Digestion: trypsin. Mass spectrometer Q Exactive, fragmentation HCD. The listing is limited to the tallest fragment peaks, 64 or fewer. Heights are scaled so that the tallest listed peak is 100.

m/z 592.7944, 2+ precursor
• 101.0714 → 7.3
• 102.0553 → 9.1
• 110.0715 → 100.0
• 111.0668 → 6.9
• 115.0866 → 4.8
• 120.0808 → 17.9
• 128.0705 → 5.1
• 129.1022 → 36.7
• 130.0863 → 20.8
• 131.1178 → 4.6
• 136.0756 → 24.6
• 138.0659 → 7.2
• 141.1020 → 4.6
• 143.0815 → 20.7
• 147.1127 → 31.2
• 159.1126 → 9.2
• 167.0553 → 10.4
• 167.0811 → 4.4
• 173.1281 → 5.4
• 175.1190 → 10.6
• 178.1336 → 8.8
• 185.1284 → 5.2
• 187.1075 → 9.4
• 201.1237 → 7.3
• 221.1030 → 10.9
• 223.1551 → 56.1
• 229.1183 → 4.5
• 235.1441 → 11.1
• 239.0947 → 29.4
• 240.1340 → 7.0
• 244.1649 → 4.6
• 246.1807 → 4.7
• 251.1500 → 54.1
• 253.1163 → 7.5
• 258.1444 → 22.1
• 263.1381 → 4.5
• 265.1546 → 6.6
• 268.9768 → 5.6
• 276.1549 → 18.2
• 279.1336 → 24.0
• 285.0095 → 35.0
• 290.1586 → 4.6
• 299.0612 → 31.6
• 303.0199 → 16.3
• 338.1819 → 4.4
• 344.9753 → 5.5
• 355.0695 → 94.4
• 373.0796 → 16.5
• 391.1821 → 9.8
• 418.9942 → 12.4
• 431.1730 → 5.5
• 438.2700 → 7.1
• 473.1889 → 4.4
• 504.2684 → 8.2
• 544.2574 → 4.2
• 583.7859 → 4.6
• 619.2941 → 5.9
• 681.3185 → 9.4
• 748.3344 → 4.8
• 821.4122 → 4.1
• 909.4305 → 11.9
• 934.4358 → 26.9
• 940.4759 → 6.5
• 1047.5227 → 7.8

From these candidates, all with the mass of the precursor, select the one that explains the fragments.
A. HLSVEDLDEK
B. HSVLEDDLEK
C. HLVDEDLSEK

Option A.

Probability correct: 0.99
Annotation: [(110.0715, "H immonium"), (223.1551, "a2"), (251.1500, "b2"), (129.1022, "y1-18"), (147.1127, "y1"), (934.4358, "y8"), (258.1444, "y2-18"), (130.0863, "y1-17"), (276.1549, "y2"), (909.4305, "b8"), (391.1821, "y3"), (187.1075, "int(SV)"), (681.3185, "b6"), (159.1126, "int(SV-28)"), (102.0553, "E immonium"), (504.2684, "y4"), (1047.5227, "y9"), (201.1237, "int(LS)"), (619.2941, "y5"), (173.1281, "int(LS-28)"), (748.3344, "y6"), (583.7859, "precursor-18^2"), (229.1183, "int(VE)"), (338.1819, "b3"), (473.1889, "int(EDLD)")]